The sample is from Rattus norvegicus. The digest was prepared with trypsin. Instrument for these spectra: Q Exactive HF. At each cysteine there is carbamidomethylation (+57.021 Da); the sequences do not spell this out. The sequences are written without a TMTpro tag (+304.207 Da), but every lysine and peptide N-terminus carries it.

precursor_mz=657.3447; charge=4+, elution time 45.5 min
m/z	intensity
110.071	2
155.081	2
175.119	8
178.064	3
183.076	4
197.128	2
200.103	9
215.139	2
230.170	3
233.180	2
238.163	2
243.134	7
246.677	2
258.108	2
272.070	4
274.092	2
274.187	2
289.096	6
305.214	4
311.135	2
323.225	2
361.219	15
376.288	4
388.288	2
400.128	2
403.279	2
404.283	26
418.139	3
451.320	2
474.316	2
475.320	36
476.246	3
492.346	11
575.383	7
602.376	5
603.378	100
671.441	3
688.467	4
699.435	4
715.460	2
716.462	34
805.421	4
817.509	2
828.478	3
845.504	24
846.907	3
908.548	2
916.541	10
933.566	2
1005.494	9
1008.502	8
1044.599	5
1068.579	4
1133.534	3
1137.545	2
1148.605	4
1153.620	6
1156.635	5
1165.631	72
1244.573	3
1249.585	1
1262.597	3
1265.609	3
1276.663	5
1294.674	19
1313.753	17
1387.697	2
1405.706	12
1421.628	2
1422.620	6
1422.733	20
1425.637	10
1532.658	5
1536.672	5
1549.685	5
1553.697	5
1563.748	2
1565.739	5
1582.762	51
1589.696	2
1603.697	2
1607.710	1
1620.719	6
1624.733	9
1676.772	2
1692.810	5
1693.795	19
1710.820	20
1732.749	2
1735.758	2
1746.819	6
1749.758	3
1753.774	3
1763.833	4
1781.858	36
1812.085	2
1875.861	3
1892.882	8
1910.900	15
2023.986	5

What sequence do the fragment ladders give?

The precursor's neutral mass is 2625.350 Da, given m/z 657.3447 and charge 4+.

y series | from C-terminus | start H2O + H+ (19.018):
y1 175.119: +156.101 = R
y2 274.187: +99.068 = V
y3 361.219: +87.032 = S
y4 476.246: +115.027 = D
y5 908.548: +432.302 = K(+304.21)
y6 1068.579: +160.031 = C(+57.02)
y7 1165.631: +97.052 = P
y8 1294.674: +129.043 = E
y9 1422.733: +128.059 = Q
y10 1582.762: +160.029 = C(+57.02)
y11 1710.820: +128.058 = Q
y12 1781.858: +71.038 = A
y13 1910.900: +129.042 = E
y14 2023.986: +113.086 = L/I
MH+ - last y ion: 602.37 = an open gap

b ladder, starting at 1.007 for a proton, read from the N-terminus:
b1 404.283: +403.276 = V with the terminal +304.21
b2 475.320: +71.037 = A
b3 603.378: +128.058 = Q
b4 716.462: +113.084 = L/I
b5 845.504: +129.042 = E
b6 916.541: +71.037 = A
b7 1044.599: +128.058 = Q

VAQLEAQCQEPCKDSVR, calculated mass 2625.350 Da, is the peptide that was matched. The steps do not tell L from I, so the letters chosen there are not shown by the ladders.

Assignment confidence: 99%
Annotated peaks:
mz,ion
175.119,y1
200.103,int. AQ
215.139,int. LE-CO
243.134,int. LE
258.108,int. QE
274.187,y2
289.096,int. QC
305.214,tag ion
361.219,y3
376.288,a1
400.128,int. CQE-H2O
404.283,b1
418.139,int. CQE
475.320,b2
476.246,y4
575.383,a3
603.378,b3
688.467,a4
699.435,b4-NH3
716.462,b4
805.421,int. PCKD
817.509,a5
828.478,b5-NH3
845.504,b5
846.907,y11-H2O^2
908.548,y5
916.541,b6
1044.599,b7
1068.579,y6
1148.605,y7-NH3
1165.631,y7
1276.663,y8-H2O
1294.674,y8
1405.706,y9-NH3
1422.733,y9
1565.739,y10-NH3
1582.762,y10
1692.810,y11-H2O
1693.795,y11-NH3
1710.820,y11
1763.833,y12-H2O
1781.858,y12
1892.882,y13-H2O
1910.900,y13
2023.986,y14